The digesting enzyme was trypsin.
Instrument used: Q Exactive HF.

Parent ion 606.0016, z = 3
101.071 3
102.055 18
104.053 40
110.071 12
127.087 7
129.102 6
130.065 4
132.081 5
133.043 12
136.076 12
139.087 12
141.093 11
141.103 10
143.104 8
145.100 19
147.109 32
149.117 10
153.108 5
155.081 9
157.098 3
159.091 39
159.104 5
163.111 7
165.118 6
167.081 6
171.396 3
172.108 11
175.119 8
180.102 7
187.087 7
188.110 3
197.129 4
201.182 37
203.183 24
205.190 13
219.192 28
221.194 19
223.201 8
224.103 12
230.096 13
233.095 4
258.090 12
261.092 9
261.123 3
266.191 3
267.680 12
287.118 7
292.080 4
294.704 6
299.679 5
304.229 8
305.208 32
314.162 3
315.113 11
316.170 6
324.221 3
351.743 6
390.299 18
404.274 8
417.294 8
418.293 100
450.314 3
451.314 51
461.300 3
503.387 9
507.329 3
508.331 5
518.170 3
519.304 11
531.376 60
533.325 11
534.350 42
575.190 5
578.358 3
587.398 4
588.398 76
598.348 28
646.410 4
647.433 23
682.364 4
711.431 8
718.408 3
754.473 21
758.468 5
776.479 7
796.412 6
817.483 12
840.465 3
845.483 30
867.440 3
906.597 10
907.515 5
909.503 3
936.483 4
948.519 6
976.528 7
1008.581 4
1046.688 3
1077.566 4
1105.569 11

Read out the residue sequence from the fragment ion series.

Precursor record: m/z 606.0016 | charge 3+ | neutral mass 1814.983 Da.

Here is the y series, read from the C-terminus and starting from water plus a proton (19.018):
y1 451.314: +432.296 = K(+304.21)
y2 598.348: +147.034 = M(+15.99)
y3 711.431: +113.083 = L/I
y4 840.465: +129.034 = E
The gap from the last y ion to the whole peptide (MH+) is 975.53, which corresponds to a stretch that the mass alone does not identify

Reading from the N-terminal end, the b series starts at a proton (1.007):
b1 418.293: +417.286 = L/I with the terminal +304.21
b2 531.376: +113.083 = L/I
b3 588.398: +57.022 = G
b5 845.483: +257.085 = maybe C(+57.02) + P, or E + Q; order not shown
b6 976.528: +131.045 = M
b7 1105.569: +129.041 = E
Last b ion to MH+ minus water: 692.41 = a stretch that the mass alone does not identify

Reading, N- to C-terminus: (itraq8)-LLG[gap 257.085]MELM(ox)K(itraq8) (unresolved stretches are given as masses). Any L could be I.

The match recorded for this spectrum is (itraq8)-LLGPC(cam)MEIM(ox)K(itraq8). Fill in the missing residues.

Gap 257.085 -> PC(cam) (257.083)
Total: 1814.992 Da calculated, 1814.983 Da from the precursor.

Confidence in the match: high, 99%
Fragment ions: 451.314 y1; 598.348 y2; 299.679 y2^2; 711.431 y3; 840.465 y4; 418.293 b1; 531.376 b2; 588.398 b3; 845.483 b5; 976.528 b6; 1105.569 b7; 534.350 y2-64; 267.680 y2-64^2; 647.433 y3-64; 776.479 y4-64; 907.515 y5-64; 390.299 a1; 503.387 a2; 817.483 a5; 948.519 a6; 1077.566 a7; 518.170 internal PC(cam)ME; 102.055 imm. E; 104.053 imm. M; 133.043 imm. C(cam); 305.208 cleaved tag